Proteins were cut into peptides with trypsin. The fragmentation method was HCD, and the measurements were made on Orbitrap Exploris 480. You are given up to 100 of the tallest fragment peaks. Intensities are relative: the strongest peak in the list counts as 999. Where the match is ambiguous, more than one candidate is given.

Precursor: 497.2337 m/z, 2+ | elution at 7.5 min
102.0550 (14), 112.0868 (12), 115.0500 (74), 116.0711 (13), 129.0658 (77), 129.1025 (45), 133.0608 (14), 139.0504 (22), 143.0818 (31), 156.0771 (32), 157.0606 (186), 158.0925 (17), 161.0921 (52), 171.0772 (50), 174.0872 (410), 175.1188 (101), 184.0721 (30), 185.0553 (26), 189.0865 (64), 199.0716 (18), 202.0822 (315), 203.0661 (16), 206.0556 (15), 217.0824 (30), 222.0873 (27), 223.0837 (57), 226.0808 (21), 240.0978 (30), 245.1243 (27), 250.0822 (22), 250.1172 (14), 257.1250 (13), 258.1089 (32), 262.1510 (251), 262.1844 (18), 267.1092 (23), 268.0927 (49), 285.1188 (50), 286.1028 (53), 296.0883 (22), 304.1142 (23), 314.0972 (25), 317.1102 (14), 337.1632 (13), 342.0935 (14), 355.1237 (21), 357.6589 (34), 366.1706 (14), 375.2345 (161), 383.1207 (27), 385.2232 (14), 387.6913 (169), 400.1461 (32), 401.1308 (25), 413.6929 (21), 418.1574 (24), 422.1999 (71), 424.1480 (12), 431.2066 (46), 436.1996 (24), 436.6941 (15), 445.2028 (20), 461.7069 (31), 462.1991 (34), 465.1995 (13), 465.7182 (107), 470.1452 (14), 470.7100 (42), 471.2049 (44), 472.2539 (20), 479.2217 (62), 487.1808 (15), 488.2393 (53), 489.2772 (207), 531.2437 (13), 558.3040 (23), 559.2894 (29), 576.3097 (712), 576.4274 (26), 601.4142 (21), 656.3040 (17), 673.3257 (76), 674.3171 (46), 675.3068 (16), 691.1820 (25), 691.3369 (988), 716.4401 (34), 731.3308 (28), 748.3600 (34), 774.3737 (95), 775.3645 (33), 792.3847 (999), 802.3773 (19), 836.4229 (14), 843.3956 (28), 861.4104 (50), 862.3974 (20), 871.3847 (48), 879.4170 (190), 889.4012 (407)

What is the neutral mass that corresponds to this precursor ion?
992.453 Da [(m/z − 1.00728) × 2].

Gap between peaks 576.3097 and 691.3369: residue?
With a residue mass of 115.0269, aspartate (D) matches the gap of 115.0272.

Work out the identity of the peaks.
792.3847 -> y7; 691.3369 -> y6; 576.3097 -> y5; 174.0872 -> a2; 202.0822 -> b2; 262.1510 -> y2; 489.2772 -> y4; 879.4170 -> y8; 387.6913 -> y7-H2O^2; 375.2345 -> y3; 175.1188 -> y1; 774.3737 -> y7-H2O; 673.3257 -> y6-H2O; 189.0865 -> internal ST; 286.1028 -> b3-NH3; 161.0921 -> internal ST-CO; 171.0772 -> internal ST-H2O; 285.1188 -> b3-H2O; 861.4104 -> y8-H2O; 674.3171 -> y6-NH3; 431.2066 -> y8-H2O^2; 775.3645 -> y7-NH3; 400.1461 -> b4-H2O; 217.0824 -> internal TD; 184.0721 -> b2-H2O; 245.1243 -> y2-NH3; 185.0553 -> b2-NH3; 401.1308 -> b4-NH3; 418.1574 -> b4; 304.1142 -> internal STD; 558.3040 -> y5-H2O; 472.2539 -> y4-NH3; 862.3974 -> y8-NH3; 199.0716 -> internal TD-H2O; 158.0925 -> y1-NH3; 203.0661 -> internal DS; 487.1808 -> b5-H2O; 317.1102 -> internal DSN; 337.1632 -> y6-H2O^2; 112.0868 -> R-NH3 immonium

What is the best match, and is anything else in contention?
1. NSTDSNISR 0.99

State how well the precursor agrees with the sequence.
theoretical_mz=497.2334; error=+0.5 ppm.

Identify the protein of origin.
Uncharacterized protein (Amuc_0174, B2ULX4), residues 210 to 218.

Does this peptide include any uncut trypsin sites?
It has none.